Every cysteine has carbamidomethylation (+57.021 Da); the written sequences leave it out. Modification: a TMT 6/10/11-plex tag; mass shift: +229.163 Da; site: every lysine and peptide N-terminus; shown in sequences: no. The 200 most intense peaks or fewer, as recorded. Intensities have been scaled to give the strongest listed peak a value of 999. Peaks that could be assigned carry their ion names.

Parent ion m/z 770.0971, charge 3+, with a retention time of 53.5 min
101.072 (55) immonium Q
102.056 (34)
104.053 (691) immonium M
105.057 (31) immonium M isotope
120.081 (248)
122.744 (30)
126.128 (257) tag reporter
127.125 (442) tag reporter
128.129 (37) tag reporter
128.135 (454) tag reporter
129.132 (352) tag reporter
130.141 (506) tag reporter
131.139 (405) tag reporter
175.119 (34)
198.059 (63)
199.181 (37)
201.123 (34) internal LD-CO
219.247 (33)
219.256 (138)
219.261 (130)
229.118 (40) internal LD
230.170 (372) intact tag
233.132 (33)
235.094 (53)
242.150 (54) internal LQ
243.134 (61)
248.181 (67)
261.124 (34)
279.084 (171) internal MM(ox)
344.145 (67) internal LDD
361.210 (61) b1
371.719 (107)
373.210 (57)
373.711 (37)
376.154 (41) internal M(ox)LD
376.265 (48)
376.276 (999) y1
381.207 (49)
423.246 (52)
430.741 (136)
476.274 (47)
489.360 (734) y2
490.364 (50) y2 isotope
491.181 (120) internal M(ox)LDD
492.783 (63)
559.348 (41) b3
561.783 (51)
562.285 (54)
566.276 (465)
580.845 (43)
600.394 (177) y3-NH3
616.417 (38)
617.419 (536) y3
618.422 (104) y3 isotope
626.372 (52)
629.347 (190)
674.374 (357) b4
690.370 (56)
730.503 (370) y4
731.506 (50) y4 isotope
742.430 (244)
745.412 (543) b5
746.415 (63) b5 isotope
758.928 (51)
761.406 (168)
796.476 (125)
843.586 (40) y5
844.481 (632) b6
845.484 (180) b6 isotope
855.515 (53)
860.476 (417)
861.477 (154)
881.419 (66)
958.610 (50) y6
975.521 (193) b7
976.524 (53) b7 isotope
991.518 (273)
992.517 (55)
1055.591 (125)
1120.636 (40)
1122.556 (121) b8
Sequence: MVVDAVMM(ox)LDDLLQLK
Reliability: 70%
Lower-ranked matches: MVVDAVM(ox)MLDDLLQLK - 25%
The doubt is over which residue is modified.
Source protein: T-complex protein 1 subunit eta (CCT7, Q99832)
Position in protein: 178-193
Neutral mass: 2307.269 Da

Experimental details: The material is from Homo sapiens. For digestion, trypsin was used. Peptides were fragmented with HCD.